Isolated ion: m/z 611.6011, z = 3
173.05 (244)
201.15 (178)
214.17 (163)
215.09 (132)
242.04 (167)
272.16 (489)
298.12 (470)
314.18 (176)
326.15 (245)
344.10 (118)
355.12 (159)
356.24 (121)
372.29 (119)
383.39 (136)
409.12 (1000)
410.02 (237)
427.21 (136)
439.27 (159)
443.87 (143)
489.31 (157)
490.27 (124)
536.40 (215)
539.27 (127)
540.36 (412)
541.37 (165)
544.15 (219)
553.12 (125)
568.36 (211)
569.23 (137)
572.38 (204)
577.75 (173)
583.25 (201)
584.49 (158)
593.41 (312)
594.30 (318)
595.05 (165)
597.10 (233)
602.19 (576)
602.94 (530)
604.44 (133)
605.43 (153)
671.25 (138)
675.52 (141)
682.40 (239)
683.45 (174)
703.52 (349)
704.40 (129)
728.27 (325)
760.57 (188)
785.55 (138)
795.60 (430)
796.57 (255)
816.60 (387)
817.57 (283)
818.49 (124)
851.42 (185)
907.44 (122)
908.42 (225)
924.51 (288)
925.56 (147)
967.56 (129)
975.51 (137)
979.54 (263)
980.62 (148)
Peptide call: AEIDGEM(+15.99)GDSHMGLQAR - 75%; or AEIDGEMGDSHM(+15.99)GLQAR - 5%
Same sequence; the site is what is uncertain.
Neutral mass: 1831.781 Da
Fragment matches under the best match: a2 (173.05), b2 (201.15), b3 (314.18), y10²⁺ (536.40), y5 (544.15), y6 (675.52), y14²⁺ (760.57), y15²⁺ (816.60)

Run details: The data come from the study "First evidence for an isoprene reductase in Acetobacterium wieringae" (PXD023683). Recorded for this sample: organism: enrichment culture (Acetobacterium wieringae and Comamonas sp.); material: cells; medium: H2/bicarbonate minimal medium; treatment: no isoprene; time: 10 days. The protease here was trypsin. Run on Orbitrap Fusion Lumos, fragmented with HCD. Expect fragment mass errors of up to 0.5 m/z.